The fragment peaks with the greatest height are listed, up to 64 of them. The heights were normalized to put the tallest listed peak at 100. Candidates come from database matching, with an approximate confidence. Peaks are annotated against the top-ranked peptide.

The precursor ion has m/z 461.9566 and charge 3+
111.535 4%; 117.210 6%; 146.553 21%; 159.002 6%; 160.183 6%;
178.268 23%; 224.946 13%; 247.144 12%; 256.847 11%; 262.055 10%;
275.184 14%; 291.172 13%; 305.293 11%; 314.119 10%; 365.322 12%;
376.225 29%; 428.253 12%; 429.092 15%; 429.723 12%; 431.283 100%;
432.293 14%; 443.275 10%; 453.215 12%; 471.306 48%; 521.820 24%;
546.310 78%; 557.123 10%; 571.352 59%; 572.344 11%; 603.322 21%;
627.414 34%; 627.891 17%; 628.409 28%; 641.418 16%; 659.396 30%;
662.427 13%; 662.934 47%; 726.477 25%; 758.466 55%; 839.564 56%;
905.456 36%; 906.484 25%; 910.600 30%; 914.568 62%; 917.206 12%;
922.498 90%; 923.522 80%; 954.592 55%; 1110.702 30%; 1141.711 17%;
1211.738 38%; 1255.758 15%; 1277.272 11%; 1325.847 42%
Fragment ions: [(471.306, "z5"), (627.414, "z6 +R"), (726.477, "z7 +V"), (839.564, "z8 +L"), (954.592, "z9 +D"), (1110.702, "z10 +R"), (1211.738, "z11 +T"), (275.184, "c2 +RT"), (431.283, "c3 +R"), (546.310, "c4 +D"), (659.396, "c5 +L"), (758.466, "c6 +V"), (914.568, "c7 +R"), (521.820, "c9(2+) +AG"), (1141.711, "c10 +V"), (571.352, "c10(2+)"), (627.891, "c11(2+) +L")]
Candidates, best first: {"RTRDLVRAGVLK": "99%"}
Modifications: none
Molecular formula: C59H110N22O16
Calculated mass: 1382.8470 Da
Error: +0.7 ppm
Bonds covered: 10 of 11
Species: Homo sapiens
Neutral mass: 1382.848 Da
Residues the ladder does not order: A8-G9

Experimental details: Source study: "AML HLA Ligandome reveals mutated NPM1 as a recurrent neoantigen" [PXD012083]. The origin of the sample is Homo sapiens. Conditions of this sample: clinical group: acute myeloid leukemia; extract: HLA-bound peptides (immunoprecipitation). The peptides were analyzed without enzymatic digestion. These are EThcD spectra.